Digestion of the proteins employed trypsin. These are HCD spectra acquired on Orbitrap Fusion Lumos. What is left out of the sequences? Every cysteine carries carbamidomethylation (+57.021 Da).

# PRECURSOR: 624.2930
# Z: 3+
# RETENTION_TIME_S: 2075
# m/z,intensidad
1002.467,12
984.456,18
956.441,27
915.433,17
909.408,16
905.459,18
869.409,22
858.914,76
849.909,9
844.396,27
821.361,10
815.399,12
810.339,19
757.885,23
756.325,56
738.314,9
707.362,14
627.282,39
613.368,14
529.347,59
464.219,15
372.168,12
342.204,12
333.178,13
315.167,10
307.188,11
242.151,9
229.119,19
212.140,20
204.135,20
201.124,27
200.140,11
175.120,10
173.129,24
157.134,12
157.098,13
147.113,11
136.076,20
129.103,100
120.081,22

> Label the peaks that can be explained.
147.113  y1
204.135  y2
333.178  y3
464.219  y4
627.282  y5
756.325  y6
869.409  y7
956.441  y8
372.168  b3
844.396  b9
915.433  b10
1002.467  b11
129.103  y1-H2O
315.167  y3-H2O
738.314  y6-H2O
984.456  b11-H2O
120.081  imm F
136.076  imm Y

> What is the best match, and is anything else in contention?
FSHISTGGGASLEYMEGK (confident, 99%)